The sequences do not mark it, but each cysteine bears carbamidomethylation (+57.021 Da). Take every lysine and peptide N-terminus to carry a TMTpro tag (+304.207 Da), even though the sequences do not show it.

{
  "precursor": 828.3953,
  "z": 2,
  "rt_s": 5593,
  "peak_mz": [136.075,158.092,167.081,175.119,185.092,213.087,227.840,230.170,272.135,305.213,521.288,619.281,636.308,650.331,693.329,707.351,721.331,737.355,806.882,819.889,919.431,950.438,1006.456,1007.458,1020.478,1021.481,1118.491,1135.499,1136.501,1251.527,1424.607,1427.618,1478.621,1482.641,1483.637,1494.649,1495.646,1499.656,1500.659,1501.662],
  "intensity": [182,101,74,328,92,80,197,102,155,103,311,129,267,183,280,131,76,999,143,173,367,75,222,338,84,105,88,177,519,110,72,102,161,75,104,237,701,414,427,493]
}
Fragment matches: [(175.119, "y1"), (636.308, "y5"), (737.355, "y6"), (1006.456, "y9"), (1135.499, "y10"), (521.288, "b2"), (650.331, "b3"), (707.351, "b4"), (919.431, "b6"), (1020.478, "b7"), (158.092, "y1-NH3"), (272.135, "y2-NH3"), (619.281, "y5-NH3"), (167.081, "internal-PS-H2O"), (185.092, "internal-PS"), (213.087, "internal-PD"), (136.075, "immonium Y"), (305.213, "cleaved tag"), (1021.481, "b7 M+1")]
Potential peptides:
1. TDEGPDTPSYNR (secure)
Chemical formula: C63[13C]7H107N17[15N]2O27
Precursor mass error: +0.1 ppm
Share of listed intensity explained: 46%
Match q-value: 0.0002
Protein's organism: Homo sapiens

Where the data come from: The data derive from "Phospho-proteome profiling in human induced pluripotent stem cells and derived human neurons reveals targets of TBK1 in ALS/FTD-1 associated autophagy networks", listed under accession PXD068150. The biological source of the sample is Homo sapiens. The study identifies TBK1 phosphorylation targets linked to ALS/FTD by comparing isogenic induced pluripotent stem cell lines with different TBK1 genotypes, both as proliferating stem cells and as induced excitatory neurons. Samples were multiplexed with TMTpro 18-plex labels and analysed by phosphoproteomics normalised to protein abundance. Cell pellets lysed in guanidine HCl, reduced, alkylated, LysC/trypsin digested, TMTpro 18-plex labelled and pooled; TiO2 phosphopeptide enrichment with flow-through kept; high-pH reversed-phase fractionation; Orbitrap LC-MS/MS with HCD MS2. Recorded for this sample: method: TMTpro 18-plex, Orbitrap HCD MS2. The protease used was trypsin. Peptides were fragmented with HCD.